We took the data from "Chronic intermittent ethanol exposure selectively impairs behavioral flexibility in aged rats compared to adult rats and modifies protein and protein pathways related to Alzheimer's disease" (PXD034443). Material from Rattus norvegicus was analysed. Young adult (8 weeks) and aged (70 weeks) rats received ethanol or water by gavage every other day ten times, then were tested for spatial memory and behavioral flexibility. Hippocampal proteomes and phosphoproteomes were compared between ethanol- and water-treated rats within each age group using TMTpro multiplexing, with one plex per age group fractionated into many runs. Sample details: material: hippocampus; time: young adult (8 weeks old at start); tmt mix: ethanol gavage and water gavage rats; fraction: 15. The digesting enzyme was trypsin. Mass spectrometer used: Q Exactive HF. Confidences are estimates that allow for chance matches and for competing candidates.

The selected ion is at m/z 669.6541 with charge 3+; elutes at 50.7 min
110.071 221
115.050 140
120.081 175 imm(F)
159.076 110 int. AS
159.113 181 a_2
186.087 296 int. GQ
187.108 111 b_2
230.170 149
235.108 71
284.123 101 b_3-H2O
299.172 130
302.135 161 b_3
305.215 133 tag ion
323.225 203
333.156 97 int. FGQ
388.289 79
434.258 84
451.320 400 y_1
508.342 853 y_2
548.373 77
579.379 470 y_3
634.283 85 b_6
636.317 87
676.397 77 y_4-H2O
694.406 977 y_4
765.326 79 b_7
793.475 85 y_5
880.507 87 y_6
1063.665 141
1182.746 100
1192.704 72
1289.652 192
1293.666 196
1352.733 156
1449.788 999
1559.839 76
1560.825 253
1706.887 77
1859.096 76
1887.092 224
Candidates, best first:
1) VSDFGQMASGM[Oxidation]SVDAGK[TMTpro] (probable)
2) VSDFGQM[Oxidation]ASGMSVDAGK[TMTpro] (unlikely)
The fragments leave the site open.
Modifications: oxidation on M11 and a TMTpro tag on K17; Molecular formula: C77[13C]7H136N20[15N]2O30S2; Calculated monoisotopic mass: 2005.9410 Da; Precursor mass error: -0.2 ppm; Bonds covered: 10 of 16; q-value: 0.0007; Protein: Microtubule-associated protein 2 (Map2, P15146); Taxon: Rattus norvegicus; Stretches of unproven order: V1-S2, F4-Q6, A8-M11